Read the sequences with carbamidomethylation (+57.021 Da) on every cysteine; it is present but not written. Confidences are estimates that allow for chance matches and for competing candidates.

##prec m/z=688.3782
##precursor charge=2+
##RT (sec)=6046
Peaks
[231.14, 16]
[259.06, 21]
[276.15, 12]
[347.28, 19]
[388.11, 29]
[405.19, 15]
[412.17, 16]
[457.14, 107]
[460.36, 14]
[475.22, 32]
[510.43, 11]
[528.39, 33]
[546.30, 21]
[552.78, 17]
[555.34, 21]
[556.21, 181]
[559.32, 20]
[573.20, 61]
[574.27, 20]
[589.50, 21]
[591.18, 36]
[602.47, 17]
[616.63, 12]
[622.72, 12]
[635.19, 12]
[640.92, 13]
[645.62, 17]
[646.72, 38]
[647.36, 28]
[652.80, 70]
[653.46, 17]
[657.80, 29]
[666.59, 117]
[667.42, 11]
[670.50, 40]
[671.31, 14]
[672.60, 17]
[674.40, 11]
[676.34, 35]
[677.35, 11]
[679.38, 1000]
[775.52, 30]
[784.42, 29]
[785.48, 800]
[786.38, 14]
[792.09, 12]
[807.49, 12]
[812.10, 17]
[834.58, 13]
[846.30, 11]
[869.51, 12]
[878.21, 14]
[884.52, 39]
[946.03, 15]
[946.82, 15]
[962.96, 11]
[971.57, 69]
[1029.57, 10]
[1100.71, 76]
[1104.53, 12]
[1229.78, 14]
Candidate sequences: {"QFESVPELVSLK": "very high"}
Mods: none
Chemical formula: C63H102N14O20
Precursor mass error: +1.7 ppm
Share of listed intensity explained: 64%
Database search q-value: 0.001
Protein match: Surfactin synthase subunit 1 (srfAA, P27206)
Position in protein: 202-213
Assignments:
b2-NH3 259.06
b3-NH3 388.11
b4-NH3 475.22
b5-H2O 573.20
b5 591.18
y6-H2O 670.50
parent-H2O++ 679.38
y7 785.48
y7 13C 786.38
y8 884.52
y9 971.57
y10 1100.71

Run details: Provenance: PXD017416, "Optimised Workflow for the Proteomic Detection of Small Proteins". Material from Bacillus subtilis subsp. subtilis str. 168 was analysed. Digestion enzyme: trypsin. Fragment ions were generated by CID. Fragment masses are of low resolution, good to about 0.5 m/z.